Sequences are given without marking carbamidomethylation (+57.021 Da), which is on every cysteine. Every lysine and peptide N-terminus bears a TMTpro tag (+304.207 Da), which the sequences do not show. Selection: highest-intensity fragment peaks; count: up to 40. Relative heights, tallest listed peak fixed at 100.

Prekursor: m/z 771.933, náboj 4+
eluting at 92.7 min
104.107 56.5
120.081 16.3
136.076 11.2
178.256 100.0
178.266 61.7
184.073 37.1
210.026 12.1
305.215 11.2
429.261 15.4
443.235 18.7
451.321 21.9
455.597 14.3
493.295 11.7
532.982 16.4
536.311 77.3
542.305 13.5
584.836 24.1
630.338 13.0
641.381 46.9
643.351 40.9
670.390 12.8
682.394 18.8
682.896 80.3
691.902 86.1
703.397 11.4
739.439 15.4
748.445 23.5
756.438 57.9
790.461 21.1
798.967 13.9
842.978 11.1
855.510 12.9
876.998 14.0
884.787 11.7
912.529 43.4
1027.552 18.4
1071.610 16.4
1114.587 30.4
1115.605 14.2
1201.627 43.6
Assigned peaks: 305.22 [cleaved tag], 429.26 [b5++], 443.24 [y4+], 536.31 [b7++], 542.31 [y5+], 584.84 [b8++], 641.38 [b9++], 643.35 [y6+], 682.90 [b10-H2O++], 691.90 [b10++], 739.44 [b11-H2O++], 748.45 [b11++], 756.44 [y7+], 790.46 [b12-NH3++], 798.97 [b12++], 855.51 [y8+], 877.00 [b14-H2O++], 912.53 [y9+], 1027.55 [y10+], 1071.61 [b7+], 1114.59 [y11+], 1115.61 [b19++], 1201.63 [y12+]
Ranked matches:
#1 RIPADVDPLTITSSLSSDGVLTVNGPR (0.99)
PTMs: only the fixed ones; Formula: C127[13C]7H227N35[15N]2O45; Matched intensity: 63%; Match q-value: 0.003; From protein: Alpha-crystallin B chain (Cryab, P23927); Protein positions: 123-149; Species: Mus musculus; Neutral mass: 3083.703 Da; Residues the ladder does not order: R1-D5, V6-D7, S13-L15, N24-R27

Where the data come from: The sample was prepared from Mus musculus. The sample: material: heart. For digestion, trypsin was used. The instrument in this experiment was Orbitrap Fusion Lumos; ions were fragmented by HCD.